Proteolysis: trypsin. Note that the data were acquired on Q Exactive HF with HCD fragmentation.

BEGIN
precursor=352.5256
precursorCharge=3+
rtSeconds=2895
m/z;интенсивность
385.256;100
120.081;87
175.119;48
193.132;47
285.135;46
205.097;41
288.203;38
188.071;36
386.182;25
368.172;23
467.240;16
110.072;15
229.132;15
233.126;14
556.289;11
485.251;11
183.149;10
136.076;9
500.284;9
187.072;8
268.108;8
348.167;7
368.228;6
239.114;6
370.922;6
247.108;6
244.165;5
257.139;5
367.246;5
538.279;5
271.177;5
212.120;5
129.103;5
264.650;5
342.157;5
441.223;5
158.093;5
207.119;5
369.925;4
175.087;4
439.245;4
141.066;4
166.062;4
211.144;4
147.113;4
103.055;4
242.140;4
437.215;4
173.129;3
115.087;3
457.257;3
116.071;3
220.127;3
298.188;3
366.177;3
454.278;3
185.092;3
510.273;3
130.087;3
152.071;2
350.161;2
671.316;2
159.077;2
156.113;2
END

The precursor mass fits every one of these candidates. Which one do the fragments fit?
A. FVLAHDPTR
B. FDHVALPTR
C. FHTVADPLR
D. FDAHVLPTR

C

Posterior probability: 99%
Peaks accounted for: 385.256 -> y3, 120.081 -> imm(F), 175.119 -> y1, 193.132 -> y3++, 285.135 -> b2, 288.203 -> y2, 386.182 -> b3, 368.172 -> b3-H2O, 467.240 -> b4-H2O, 110.072 -> imm(H), 556.289 -> b5, 485.251 -> b4, 183.149 -> int PL-CO, 500.284 -> y4, 187.072 -> int AD, 368.228 -> y3-NH3, 239.114 -> int HT, 257.139 -> a2, 367.246 -> y3-H2O, 538.279 -> b5-H2O, 271.177 -> y2-NH3, 158.093 -> y1-NH3, 211.144 -> int PL, 457.257 -> a4, 671.316 -> b6, 159.077 -> int AD-CO